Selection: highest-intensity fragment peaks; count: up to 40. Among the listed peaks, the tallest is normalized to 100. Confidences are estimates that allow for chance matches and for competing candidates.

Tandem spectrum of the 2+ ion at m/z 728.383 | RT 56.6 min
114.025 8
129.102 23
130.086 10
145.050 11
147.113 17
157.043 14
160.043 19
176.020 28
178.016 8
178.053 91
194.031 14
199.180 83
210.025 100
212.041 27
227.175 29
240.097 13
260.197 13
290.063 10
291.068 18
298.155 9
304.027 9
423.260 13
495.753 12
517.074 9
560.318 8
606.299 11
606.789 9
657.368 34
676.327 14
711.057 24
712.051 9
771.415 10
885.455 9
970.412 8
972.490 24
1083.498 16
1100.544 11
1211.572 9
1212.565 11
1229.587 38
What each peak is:
147.113 → y1 +K
260.197 → y2 +L
423.260 → y3 +Y
560.318 → y4 +H
657.368 → y5 +P
771.415 → y6 +N
885.455 → y7 +N
972.490 → y8 +S
1100.544 → y9 +Q
1229.587 → y10 +E
227.175 → b2 +LI
129.102 → y1-H2O
130.086 → y1-NH3
1211.572 → y10-H2O
1212.565 → y10-NH3
606.299 → y10-H2O 2+
606.789 → y10-NH3 2+
199.180 → a2
Peptide: LIEQSNNPHYLK
Posterior probability: 99%
Elemental formula: C65H102N18O20
Theoretical neutral mass: 1454.7518 Da
Intensity explained: 43%
Cleavages seen: 10 of 11
Residues whose order the peaks leave open: none

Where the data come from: Biological source: Drosophila melanogaster. The protein sample was treated with trypsin for digestion. Measured on Q Exactive.